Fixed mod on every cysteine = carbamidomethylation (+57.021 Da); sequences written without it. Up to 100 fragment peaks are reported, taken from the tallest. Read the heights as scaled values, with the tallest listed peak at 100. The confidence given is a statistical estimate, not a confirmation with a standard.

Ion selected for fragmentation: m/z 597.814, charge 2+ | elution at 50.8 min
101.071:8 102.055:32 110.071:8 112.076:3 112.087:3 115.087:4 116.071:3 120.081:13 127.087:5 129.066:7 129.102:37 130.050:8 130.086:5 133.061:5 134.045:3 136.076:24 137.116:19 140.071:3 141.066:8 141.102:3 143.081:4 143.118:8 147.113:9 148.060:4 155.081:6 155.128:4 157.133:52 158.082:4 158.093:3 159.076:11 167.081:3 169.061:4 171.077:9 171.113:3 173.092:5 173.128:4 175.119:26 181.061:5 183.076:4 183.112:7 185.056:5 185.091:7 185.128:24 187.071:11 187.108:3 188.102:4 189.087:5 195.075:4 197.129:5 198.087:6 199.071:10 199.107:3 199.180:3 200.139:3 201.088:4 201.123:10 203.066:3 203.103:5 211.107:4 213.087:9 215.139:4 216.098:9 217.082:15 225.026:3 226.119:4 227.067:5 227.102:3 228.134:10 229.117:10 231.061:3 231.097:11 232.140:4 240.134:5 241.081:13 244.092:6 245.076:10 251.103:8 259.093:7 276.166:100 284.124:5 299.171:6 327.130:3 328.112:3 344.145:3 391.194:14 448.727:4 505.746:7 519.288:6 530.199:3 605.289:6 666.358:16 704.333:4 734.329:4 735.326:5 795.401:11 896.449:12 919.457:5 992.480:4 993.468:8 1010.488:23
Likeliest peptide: AINTEFKN(+0.98)TR, probability 99%
Mods: deamidation on N8
Formula: C51H83N15O18
Calculated mass: 1193.6041 Da
Bonds covered: 8 of 9
Protein: Vimentin (VIM, P08670)
Residues: 91-100
Order not fixed by the main ion series: A1-I2
Annotated peaks:
- 175.119: y1+
- 276.166: y2+
- 391.194: y3+
- 519.288: y4+
- 666.358: y5+
- 795.401: y6+
- 896.449: y7+
- 448.727: y7++
- 1010.488: y8+
- 505.746: y8++
- 185.128: b2+
- 299.171: b3+
- 919.457: b8+
- 158.093: y1-NH3+
- 992.480: y8-H2O+
- 993.468: y8-NH3+
- 157.133: a2+
- 102.055: immonium E
- 112.087: immonium R-NH3
- 120.081: immonium F

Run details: Sample species: Homo sapiens. Sample conditions: material: breast tumour tissue (FFPE) spiked with super-SILAC mix. Fragmentation was carried out by HCD.